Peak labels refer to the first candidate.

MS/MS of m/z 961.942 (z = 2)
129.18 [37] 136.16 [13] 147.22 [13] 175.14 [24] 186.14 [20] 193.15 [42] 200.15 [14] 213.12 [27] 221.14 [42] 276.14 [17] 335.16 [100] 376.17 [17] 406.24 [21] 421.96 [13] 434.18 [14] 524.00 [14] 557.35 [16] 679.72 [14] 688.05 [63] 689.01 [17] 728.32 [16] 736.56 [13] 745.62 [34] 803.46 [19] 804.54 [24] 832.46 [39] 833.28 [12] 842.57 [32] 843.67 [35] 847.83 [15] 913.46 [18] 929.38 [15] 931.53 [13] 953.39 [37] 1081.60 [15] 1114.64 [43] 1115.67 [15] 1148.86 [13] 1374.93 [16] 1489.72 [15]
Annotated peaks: 147.22: y1; 276.14: y2; 832.46: y7; 1114.64: y10; 1489.72: y13; 745.62: y13(2+); 221.14: b2; 335.16: b3; 434.18: b4; 129.18: y1-18; 929.38: y8-17; 688.05: y12-18(2+); 736.56: y13-18(2+); 193.15: a2; 406.24: a4; 953.39: parent-18(2+); 136.16: immonium Y; 833.28: y7 isotope; 1115.67: y10 isotope
Top hit: GYNVPDYPANPKTDDEK (highly likely)
Molecular formula: C84H123N21O31
Matched intensity: 60%
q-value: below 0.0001
Protein: Isocitrate dehydrogenase [NADP] (MSMEG_1654, A0QSZ3)
Residues: 106-122

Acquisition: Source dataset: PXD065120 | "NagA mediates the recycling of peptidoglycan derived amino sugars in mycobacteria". In terms of species, the sample is from Mycolicibacterium smegmatis. Recorded for this sample: material: whole cells; medium: Middlebrook 7H9; time: mid-exponential phase (OD600 0.8); genotype: wild type. Protein cleavage by trypsin. Data acquired on Orbitrap Fusion. Fragment masses are of low resolution, good to about 0.5 m/z.